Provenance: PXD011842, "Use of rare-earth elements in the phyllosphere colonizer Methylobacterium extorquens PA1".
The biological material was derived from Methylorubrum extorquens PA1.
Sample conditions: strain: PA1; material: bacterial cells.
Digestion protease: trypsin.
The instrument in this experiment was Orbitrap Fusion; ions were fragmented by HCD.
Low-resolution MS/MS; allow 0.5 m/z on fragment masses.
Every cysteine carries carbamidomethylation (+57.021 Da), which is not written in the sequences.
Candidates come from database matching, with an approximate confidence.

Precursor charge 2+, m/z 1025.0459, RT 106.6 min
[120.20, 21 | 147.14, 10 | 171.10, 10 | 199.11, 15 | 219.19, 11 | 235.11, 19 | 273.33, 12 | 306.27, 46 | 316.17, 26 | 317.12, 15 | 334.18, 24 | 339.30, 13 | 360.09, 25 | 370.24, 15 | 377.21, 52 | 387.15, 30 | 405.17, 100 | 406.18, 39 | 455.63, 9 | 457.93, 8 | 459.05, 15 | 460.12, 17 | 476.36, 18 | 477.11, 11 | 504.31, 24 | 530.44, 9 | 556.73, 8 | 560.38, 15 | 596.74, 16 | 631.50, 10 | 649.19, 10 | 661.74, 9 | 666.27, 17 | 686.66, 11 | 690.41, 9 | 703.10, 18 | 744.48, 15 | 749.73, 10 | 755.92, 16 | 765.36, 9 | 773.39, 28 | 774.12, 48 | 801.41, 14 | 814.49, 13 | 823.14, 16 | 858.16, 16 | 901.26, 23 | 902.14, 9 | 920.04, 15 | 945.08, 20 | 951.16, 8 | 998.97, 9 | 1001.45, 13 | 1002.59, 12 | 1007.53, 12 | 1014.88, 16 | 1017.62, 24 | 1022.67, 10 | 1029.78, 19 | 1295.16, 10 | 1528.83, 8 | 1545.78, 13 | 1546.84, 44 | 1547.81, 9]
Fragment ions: y1 +K at 147.14; y5 at 560.38; y6 +A at 631.50; y7 +L at 744.48; y15 at 1545.78; y15^2 at 773.39; y16^2 +V at 823.14; b3 +VSF at 334.18; b4 +A at 405.17; b5 +V at 504.31; b16 at 1546.84; b3-H2O at 316.17; b4-H2O at 387.15; a3 at 306.27; a4 at 377.21; a5 at 476.36; b16-H2O or y15-NH3 at 1528.83; Imm-F at 120.20; b16 iso1 at 1547.81
Match: VSFAVPTGNFGDILAGWVAK
Match confidence: almost certain
Modified residues: none
Elemental formula: C97H145N23O26
Theoretical neutral mass: 2048.0731 Da
Error: +2.0 ppm
Explained intensity: 43%
Backbone bonds with an ion: 8 of 19
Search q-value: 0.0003
Observed mass: 2048.077 Da